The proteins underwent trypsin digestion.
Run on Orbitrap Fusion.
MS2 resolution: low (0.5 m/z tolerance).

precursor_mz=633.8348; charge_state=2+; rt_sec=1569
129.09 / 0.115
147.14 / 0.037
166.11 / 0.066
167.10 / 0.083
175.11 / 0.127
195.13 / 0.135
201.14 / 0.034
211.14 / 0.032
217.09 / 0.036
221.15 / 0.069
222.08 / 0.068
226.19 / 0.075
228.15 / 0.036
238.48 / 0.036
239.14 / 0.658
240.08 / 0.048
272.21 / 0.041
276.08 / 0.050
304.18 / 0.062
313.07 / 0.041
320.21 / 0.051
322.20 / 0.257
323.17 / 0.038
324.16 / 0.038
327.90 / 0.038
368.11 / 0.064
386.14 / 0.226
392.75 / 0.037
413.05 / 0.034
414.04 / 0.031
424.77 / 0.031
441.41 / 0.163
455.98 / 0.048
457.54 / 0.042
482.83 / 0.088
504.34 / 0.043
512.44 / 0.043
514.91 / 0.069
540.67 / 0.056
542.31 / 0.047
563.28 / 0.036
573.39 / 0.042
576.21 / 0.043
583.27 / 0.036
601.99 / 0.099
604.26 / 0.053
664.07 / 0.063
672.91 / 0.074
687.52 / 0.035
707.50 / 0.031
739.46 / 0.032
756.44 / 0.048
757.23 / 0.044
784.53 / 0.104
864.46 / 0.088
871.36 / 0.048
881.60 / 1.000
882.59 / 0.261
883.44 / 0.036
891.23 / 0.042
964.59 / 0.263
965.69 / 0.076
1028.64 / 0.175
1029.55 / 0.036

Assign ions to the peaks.
| m/z | ion |
|---|---|
| 175.11 | y1 |
| 211.14 | a2 |
| 221.15 | b2-H2O |
| 239.14 | b2 |
| 368.11 | b3-H2O |
| 386.14 | b3 |
| 392.75 | y7^2+ |
| 441.41 | y8^2+ |
| 573.39 | y5 |
| 687.52 | y6 |
| 784.53 | y7 |
| 864.46 | y8-NH3 |
| 881.60 | y8 |
| 882.59 | y8 M+1 |
| 1028.64 | y9 |
| 1029.55 | y9 M+1 |

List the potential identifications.
THM[+15.9949]PPNATLIR [almost certain]

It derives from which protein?
Hydrogenase-2, large subunit (hybC, A0QUM7), residues 83 to 93.

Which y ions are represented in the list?
y1, y5, y6, y7, y8 and y9.

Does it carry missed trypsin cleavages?
The peptide contains none.

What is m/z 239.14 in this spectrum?
m/z 239.14 is b2: the first 2 residues (TH), charge 1+.